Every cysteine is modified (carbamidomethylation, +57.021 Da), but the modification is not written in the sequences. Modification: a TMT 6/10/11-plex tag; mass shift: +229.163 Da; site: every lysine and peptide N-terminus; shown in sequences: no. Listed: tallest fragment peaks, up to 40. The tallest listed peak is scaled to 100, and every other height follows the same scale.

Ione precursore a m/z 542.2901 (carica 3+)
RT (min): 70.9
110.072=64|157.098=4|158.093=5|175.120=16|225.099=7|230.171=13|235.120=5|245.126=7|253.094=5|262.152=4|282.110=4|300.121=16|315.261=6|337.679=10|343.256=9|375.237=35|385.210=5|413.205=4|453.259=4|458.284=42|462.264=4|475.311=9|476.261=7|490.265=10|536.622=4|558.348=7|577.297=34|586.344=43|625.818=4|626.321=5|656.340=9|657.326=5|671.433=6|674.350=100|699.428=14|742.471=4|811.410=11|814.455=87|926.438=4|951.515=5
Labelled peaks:
- y1 +R, 175.12
- y2 +S, 262.15
- y3 +L, 375.24
- y4 +D, 490.27
- y5 +S, 577.30
- y6 +P, 674.35
- y6^2, 337.68
- y7 +H, 811.41
- y8 +D, 926.44
- b1 +I, 343.26
- b2 +D, 458.28
- b3 +Q, 586.34
- b4 +L, 699.43
- b5 +D, 814.46
- b6 +H, 951.52
- b6^2, 476.26
- b9^2 +PSD, 625.82
- y1-NH3, 158.09
- y2-NH3, 245.13
- y6-H2O, 656.34
- y6-NH3, 657.33
- a1, 315.26
- a3, 558.35
- a4, 671.43
- internal-DH-CO, 225.10
- internal-HP, 235.12
- internal-DH, 253.09
- internal-PSD-H2O, 282.11
- internal-PSD, 300.12
- internal-PSDL, 413.21
- Imm-H, 110.07
- tag ion, 230.17
- b9^2 isotope, 626.32
Top hit: IDQLDHPSDLSR [secure, 99%]
Chemical formula: C66[13C]4H114N19[15N]O24; Error: +4.0 ppm; Matched intensity: 95%; Bonds covered: 11 of 11; Source protein: GTPase HflX (hflX, B8FWD8); Protein's organism: Desulfitobacterium hafniense; Neutral mass: 1623.848 Da; Stretches of unproven order: none

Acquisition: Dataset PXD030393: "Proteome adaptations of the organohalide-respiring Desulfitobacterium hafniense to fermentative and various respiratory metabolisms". Taxonomy: Desulfitobacterium hafniense DCB-2. Recorded for this sample: strain: DCB-2; material: cells; extract: OFF-Gel peptide fraction; fraction: 01. Cleavage enzyme: trypsin. How were the spectra acquired? On Orbitrap Fusion Lumos, using HCD.